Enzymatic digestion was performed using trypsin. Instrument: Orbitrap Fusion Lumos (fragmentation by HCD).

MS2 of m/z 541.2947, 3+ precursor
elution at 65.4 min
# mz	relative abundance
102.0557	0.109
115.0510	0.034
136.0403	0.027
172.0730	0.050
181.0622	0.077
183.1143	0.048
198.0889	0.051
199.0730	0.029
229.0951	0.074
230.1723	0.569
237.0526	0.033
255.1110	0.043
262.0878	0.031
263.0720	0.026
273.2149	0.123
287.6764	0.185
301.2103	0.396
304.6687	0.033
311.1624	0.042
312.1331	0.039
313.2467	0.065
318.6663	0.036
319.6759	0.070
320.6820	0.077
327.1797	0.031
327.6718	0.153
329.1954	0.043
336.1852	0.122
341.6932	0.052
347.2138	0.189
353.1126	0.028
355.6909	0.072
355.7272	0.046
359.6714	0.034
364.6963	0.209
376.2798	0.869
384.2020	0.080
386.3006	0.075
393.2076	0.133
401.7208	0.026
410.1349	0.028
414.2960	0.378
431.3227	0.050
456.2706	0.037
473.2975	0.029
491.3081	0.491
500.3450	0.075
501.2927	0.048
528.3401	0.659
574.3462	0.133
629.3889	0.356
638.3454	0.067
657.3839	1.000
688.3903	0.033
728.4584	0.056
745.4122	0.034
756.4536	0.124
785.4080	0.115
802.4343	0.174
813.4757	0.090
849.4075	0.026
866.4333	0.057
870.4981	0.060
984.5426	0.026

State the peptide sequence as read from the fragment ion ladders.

The precursor ion at m/z 541.2947 carries charge 3+, so its neutral mass is 1620.862 Da.

The y series goes from the C-terminus, and its starting value is water plus a proton (19.018):
y1 376.2798: +357.2620 = K(+229.16)
y2 491.3081: +115.0283 = D
y3 638.3454: +147.0373 = M(+15.99)
y ion 866.4333: +228.0879 = possibly M + P, or N + N
End of the y ladder to MH+: 755.44 = a gap (residues unknown)

b fragments, read from the N-terminus, starting with one proton (1.007):
b1 301.2103: +300.2030 = A with the terminal +229.16
b2 414.2960: +113.0857 = L/I
b3 528.3401: +114.0441 = N
b4 657.3839: +129.0438 = E
b5 756.4536: +99.0697 = V
b6 813.4757: +57.0221 = G
b7 870.4981: +57.0224 = G
b8 984.5426: +114.0445 = N
Going from the last b ion to the whole peptide (MH+ minus water): 619.32 = a gap (residues unknown)

Peptide match (+229.16)-ALNEVGGNM(+15.99)DK(+229.16); calc. mass 1620.855 Da. Note that the steps do not separate L from I.

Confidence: confident
Peak identities: 657.3839 [b_4], 376.2798 [y_1], 528.3401 [b_3], 230.1723 [whole tag], 491.3081 [y_2], 301.2103 [b_1], 414.2960 [b_2], 629.3889 [a_4], 287.6764 [y_3-CH4SO++], 802.4343 [y_6-CH4SO], 574.3462 [y_3-CH4SO], 756.4536 [b_5], 273.2149 [a_1], 102.0557 [imm. E], 813.4757 [b_6], 386.3006 [a_2], 500.3450 [a_3], 229.0951 [int GGN], 319.6759 [y_3++], 638.3454 [y_3], 870.4981 [b_7], 866.4333 [y_6], 728.4584 [a_5], 172.0730 [int GN], 311.1624 [y_3-NH3++], 745.4122 [y_5-CH4SO], 115.0510 [int GG], 688.3903 [y_4-CH4SO], 262.0878 [int NM(+15.99)], 473.2975 [y_2-H2O], 984.5426 [b_8], 263.0720 [int M(+15.99)D], 849.4075 [y_6-NH3]